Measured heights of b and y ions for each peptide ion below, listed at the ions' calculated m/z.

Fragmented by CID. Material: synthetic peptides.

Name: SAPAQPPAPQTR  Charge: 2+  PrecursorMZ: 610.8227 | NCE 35
175.119 : 1 = y1
256.129 : 1 = b3
276.167 : 1 = y2
327.166 : 2 = b4
335.188 : 1 = y6++
383.714 : 1 = y7++
404.225 : 1 = y3
447.743 : 1 = y8++
455.225 : 28 = b5
501.278 : 6 = y4
531.788 : 100 = y10++
552.278 : 2 = b6
567.307 : 1 = y11++
572.315 : 1 = y5
649.330 : 1 = b7
669.368 : 4 = y6
720.367 : 4 = b8
766.421 : 85 = y7
817.420 : 1 = b9
894.479 : 3 = y8
945.479 : 1 = b10
965.516 : 1 = y9
1046.526 : 1 = b11
1062.569 : 1 = y10

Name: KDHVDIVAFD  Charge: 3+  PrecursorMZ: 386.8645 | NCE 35
122.568 : 1 = b2++
134.045 : 30 = y1
191.098 : 1 = b3++
240.632 : 1 = b4++
244.129 : 1 = b2
281.113 : 15 = y2
298.145 : 1 = b5++
352.150 : 2 = y3
354.687 : 10 = b6++
451.219 : 1 = y4
458.232 : 1 = y8++
480.257 : 1 = b4
513.274 : 100 = b9++
515.746 : 1 = y9++
564.303 : 1 = y5
595.283 : 2 = b5
679.330 : 1 = y6
708.367 : 1 = b6
778.398 : 1 = y7
807.436 : 1 = b7
878.473 : 4 = b8
915.457 : 1 = y8
1030.484 : 1 = y9

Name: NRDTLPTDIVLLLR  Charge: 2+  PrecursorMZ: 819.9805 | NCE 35
271.151 : 6 = b2
288.203 : 1 = y2
386.178 : 9 = b3
401.287 : 3 = y3
457.222 : 2 = b8++
487.226 : 2 = b4
513.764 : 10 = b9++
514.371 : 10 = y4
520.329 : 2 = y9++
563.299 : 10 = b10++
576.871 : 1 = y10++
600.310 : 10 = b5
613.440 : 4 = y5
619.841 : 4 = b11++
676.383 : 1 = b12++
684.909 : 1 = y12++
697.363 : 1 = b6
726.524 : 100 = y6
762.959 : 4 = y13++
798.410 : 14 = b7
841.551 : 6 = y7
913.437 : 92 = b8
942.598 : 2 = y8
1026.521 : 7 = b9
1039.651 : 64 = y9
1125.590 : 12 = b10
1152.735 : 11 = y10
1238.674 : 12 = b11
1253.783 : 25 = y11
1351.758 : 12 = b12
1368.810 : 26 = y12
1464.842 : 15 = b13

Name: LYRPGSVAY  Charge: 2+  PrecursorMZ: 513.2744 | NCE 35
182.081 : 36 = y1
253.118 : 26 = y2
277.155 : 5 = b2
352.187 : 3 = y3
387.219 : 7 = b7++
422.737 : 100 = b8++
433.256 : 48 = b3
439.219 : 1 = y4
496.240 : 1 = y5
530.309 : 1 = b4
587.330 : 1 = b5
593.293 : 44 = y6
674.362 : 7 = b6
749.394 : 16 = y7
773.430 : 45 = b7
844.468 : 80 = b8
912.457 : 2 = y8

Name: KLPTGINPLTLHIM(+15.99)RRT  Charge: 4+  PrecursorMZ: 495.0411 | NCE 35
170.123 : 1 = b3++
193.773 : 1 = y4+++
231.467 : 1 = y5+++
242.186 : 5 = b2
249.158 : 1 = b5++
276.167 : 1 = y2
277.154 : 1 = y6+++
290.155 : 1 = y4++
305.700 : 4 = b6++
339.239 : 4 = b3
346.697 : 1 = y5++
362.721 : 11 = b7++
386.225 : 2 = y9+++
411.248 : 4 = b8++
415.227 : 3 = y6++
418.576 : 44 = y10+++
429.259 : 2 = b12+++
432.268 : 1 = y3
440.287 : 2 = b4
456.591 : 44 = y11+++
466.954 : 4 = b13+++
471.769 : 6 = y7++
497.308 : 2 = b5
513.293 : 1 = y13+++
518.313 : 1 = b10++
522.293 : 26 = y8++
546.975 : 2 = y14+++
567.999 : 1 = b15+++
574.856 : 3 = b11++
579.303 : 28 = y4
579.326 : 28 = y15+++
610.392 : 20 = b6
617.021 : 19 = y16+++
620.033 : 3 = b16+++
627.361 : 100 = y10++
643.385 : 1 = b12++
684.382 : 32 = y11++
692.387 : 1 = y5
724.435 : 11 = b7
769.435 : 2 = y13++
773.445 : 1 = b14++
819.959 : 1 = y14++
821.488 : 1 = b8
829.446 : 1 = y6
851.495 : 1 = b15++
868.485 : 1 = y15++
929.546 : 1 = b16++
934.572 : 1 = b9
1035.620 : 1 = b10

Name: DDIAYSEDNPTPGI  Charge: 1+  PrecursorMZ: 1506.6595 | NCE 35
484.277 : 6 = y5
598.320 : 3 = y6
665.278 : 4 = b6
713.346 : 5 = y7
842.389 : 7 = y8
909.347 : 4 = b8
929.421 : 21 = y9
1023.390 : 42 = b9
1092.484 : 11 = y10
1163.521 : 13 = y11
1221.491 : 100 = b11
1318.543 : 2 = b12
1375.565 : 22 = b13

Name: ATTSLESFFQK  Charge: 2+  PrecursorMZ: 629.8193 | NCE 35
274.140 : 1 = b3
275.171 : 5 = y2
328.674 : 1 = y5++
361.172 : 4 = b4
393.195 : 1 = y6++
422.240 : 28 = y3
449.737 : 1 = y7++
474.256 : 18 = b5
493.253 : 1 = y8++
543.777 : 52 = y9++
569.308 : 27 = y4
594.301 : 3 = y10++
603.298 : 33 = b6
656.340 : 52 = y5
690.330 : 12 = b7
785.383 : 100 = y6
837.399 : 11 = b8
898.467 : 23 = y7
984.467 : 7 = b9
985.499 : 23 = y8
1086.547 : 22 = y9
1112.526 : 22 = b10

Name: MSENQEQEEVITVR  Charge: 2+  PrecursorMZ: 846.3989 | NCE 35
274.187 : 8 = y2
348.122 : 2 = b3
375.235 : 100 = y3
423.240 : 1 = y7++
462.165 : 7 = b4
488.319 : 84 = y4
587.388 : 95 = y5
590.224 : 14 = b5
615.820 : 1 = y10++
672.841 : 13 = y11++
716.430 : 41 = y6
719.266 : 12 = b6
737.363 : 13 = y12++
780.879 : 16 = y13++
973.531 : 51 = y8
976.368 : 13 = b8
1102.574 : 61 = y9
1105.410 : 14 = b9
1204.479 : 38 = b10
1230.632 : 21 = y10
1317.563 : 59 = b11
1344.675 : 18 = y11
1418.610 : 8 = b12
1473.718 : 2 = y12
1517.679 : 9 = b13